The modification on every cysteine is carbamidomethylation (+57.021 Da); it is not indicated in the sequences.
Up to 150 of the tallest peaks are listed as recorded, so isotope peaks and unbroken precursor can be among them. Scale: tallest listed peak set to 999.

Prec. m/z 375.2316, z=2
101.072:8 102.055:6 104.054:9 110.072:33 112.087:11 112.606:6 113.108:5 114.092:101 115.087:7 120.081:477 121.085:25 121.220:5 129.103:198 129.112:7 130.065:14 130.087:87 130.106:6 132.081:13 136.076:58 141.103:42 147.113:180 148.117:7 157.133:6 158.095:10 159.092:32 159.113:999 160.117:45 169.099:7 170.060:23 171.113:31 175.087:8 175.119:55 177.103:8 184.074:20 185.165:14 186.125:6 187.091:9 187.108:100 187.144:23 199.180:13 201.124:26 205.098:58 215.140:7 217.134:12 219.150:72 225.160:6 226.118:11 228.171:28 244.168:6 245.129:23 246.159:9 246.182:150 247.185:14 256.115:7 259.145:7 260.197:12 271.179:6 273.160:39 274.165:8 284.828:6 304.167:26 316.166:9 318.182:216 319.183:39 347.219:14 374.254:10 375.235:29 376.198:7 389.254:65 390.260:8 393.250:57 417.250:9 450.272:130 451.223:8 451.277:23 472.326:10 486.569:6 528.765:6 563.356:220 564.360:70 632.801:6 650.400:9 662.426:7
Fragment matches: [(147.113, "y1 +K"), (246.182, "y2 +V"), (393.250, "y3 +F"), (450.272, "y4 +G"), (563.356, "y5 +L"), (662.426, "y6 +V"), (187.108, "b2 +SV"), (129.103, "y1-H2O"), (130.087, "y1-NH3"), (228.171, "y2-H2O"), (169.099, "b2-H2O"), (159.113, "a2"), (375.235, "precursor^2+"), (171.113, "internal LG"), (177.103, "internal GF-CO"), (205.098, "internal GF"), (304.167, "internal GFV"), (318.182, "internal LGF"), (417.250, "internal VLGF"), (120.081, "immonium F"), (121.085, "immonium F M+1"), (148.117, "y1 M+1"), (160.117, "a2 M+1"), (247.185, "y2 M+1"), (319.183, "internal LGF M+1"), (451.277, "y4 M+1"), (564.360, "y5 M+1")]
First choice: SVLGFVK
Estimated confidence: 0.99
Chemical formula: C36H60N8O9
Theoretical neutral mass: 748.4483 Da
Matched intensity: 77%
Bonds covered: 6 of 6
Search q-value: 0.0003
Protein match: Ribosomal RNA-processing protein 12 (NCU01675, Q1K5H7)
Protein positions: 914-920
Neutral mass: 748.449 Da

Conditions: The material is from Neurospora crassa. Conditions of this sample: strain: FGSC 2489; genotype: wild type; medium: Vogel's salts, pre-grown on 2% sucrose; treatment: D-xylose; dose: 2 mM; time: 2 minute. The peptides come from proteins digested with trypsin. Acquisition was done on Q Exactive.